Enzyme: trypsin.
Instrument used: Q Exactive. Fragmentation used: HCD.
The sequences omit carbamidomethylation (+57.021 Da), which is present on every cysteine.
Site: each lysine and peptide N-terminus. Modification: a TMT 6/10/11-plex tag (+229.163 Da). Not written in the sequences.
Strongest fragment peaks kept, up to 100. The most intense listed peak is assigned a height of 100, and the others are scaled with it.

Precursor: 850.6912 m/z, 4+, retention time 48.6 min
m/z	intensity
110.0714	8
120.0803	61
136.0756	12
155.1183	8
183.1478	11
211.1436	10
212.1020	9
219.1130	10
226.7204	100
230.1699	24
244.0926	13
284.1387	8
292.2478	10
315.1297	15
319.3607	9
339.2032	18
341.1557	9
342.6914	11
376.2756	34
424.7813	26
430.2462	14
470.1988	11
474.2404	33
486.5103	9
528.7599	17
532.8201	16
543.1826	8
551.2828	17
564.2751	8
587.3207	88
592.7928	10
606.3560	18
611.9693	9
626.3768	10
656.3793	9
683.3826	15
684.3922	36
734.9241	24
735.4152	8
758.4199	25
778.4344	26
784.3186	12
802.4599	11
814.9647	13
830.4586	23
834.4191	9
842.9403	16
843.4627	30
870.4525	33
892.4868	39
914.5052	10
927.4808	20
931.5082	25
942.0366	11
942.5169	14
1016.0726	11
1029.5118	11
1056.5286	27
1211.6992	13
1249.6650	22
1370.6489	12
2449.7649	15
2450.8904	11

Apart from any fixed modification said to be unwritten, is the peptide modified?
No.

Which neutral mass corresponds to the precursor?
Multiplying (m/z − 1.00728) by 4 gives a neutral mass of 3398.736 Da.

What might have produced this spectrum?
EDIPWGEAGADFVVESTGVFTDKDK
Estimated confidence: very high, 99%

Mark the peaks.
120.0803 [Imm-F]; 183.1478 [int. IP-CO]; 211.1436 [int. IP]; 230.1699 [cleaved tag]; 244.0926 [int. GAD]; 284.1387 [int. PW]; 315.1297 [int. GEAG]; 341.1557 [int. PWG]; 376.2756 [y1]; 424.7813 [y3++]; 470.1988 [int. PWGE]; 474.2404 [b2]; 532.8201 [y5++]; 587.3207 [b3]; 606.3560 [y6++]; 656.3793 [a4]; 684.3922 [b4]; 734.9241 [y9++]; 735.4152 [y9++ isotope]; 758.4199 [y17+++]; 778.4344 [y10++]; 842.9403 [y11++]; 870.4525 [b5]; 892.4868 [y12++]; 927.4808 [b6]; 942.0366 [y13++]; 1056.5286 [b7]; 1211.6992 [y6]; 1370.6489 [b11]

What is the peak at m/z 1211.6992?
The ion observed at m/z 1211.6992 is y6. It represents the last 6 residues (FTDKDK), charge 1+.

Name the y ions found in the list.
y1, y3, y5, y6, y9, y10, y11, y12, y13 and y17.